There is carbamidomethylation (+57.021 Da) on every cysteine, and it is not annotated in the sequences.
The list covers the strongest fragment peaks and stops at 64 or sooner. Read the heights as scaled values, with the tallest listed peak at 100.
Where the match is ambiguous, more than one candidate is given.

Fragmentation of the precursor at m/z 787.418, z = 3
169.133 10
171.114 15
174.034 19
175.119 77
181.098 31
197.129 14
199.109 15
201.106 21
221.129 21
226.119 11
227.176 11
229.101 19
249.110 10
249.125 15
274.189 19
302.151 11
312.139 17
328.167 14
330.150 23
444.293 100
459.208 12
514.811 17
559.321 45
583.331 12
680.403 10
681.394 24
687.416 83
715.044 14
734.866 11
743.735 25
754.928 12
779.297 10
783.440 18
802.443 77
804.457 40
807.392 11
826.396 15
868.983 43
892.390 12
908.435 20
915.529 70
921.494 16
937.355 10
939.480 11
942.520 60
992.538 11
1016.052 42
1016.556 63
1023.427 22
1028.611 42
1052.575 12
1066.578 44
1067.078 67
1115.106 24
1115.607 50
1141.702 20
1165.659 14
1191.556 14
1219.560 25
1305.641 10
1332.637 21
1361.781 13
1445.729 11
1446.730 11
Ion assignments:
mz,ion
175.119,y1 +R
274.189,y2 +V
444.293,y4 +GI
559.321,y5 +D
687.416,y6 +K
802.443,y7 +D
915.529,y8 +L
1028.611,y9 +L
514.811,y9^2
1141.702,y10 +L
868.983,y15^2
942.520,y16^2 +F
1016.052,y17^2 +F
1066.578,y18^2 +T
1115.106,y19^2 +P
743.735,y19^3
229.101,b2 +MP
330.150,b3 +T
1023.427,b8
1219.560,b10 +PV
1332.637,b11 +L
1445.729,b12 +L
312.139,b3-H2O
459.208,b4-H2O
201.106,a2
302.151,a3
1191.556,a10
169.133,PV-CO internal
171.114,GI internal
181.098,PT-H2O internal
197.129,PV internal
199.109,PT internal
221.129,TF-CO internal
227.176,LL internal
249.125,TF internal
1016.556,y17^2+i
1067.078,y18^2+i
1115.607,y19^2+i
1446.730,b12+i
Rank 1: MPTFFETFPVLLLDKDGIVR + a sodium ion in place of a proton (+21.982 Da) (site open)
Estimated confidence: 0.90
Protein's organism: Chlamydomonas reinhardtii | Measured neutral mass: 2359.232 Da

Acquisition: Origin (species): Chlamydomonas reinhardtii. The study examines how the LHC-like protein LHL4, induced by UV-B and blue light photoreceptor signalling in Chlamydomonas reinhardtii, protects photosystem II under light stress. Crosslinking mass spectrometry was applied to LHL4-containing blue native gel bands from thylakoids to map its interaction with monomeric photosystem II core complexes. Digestion was done with trypsin. What were the spectra measured on? Orbitrap Exploris 480.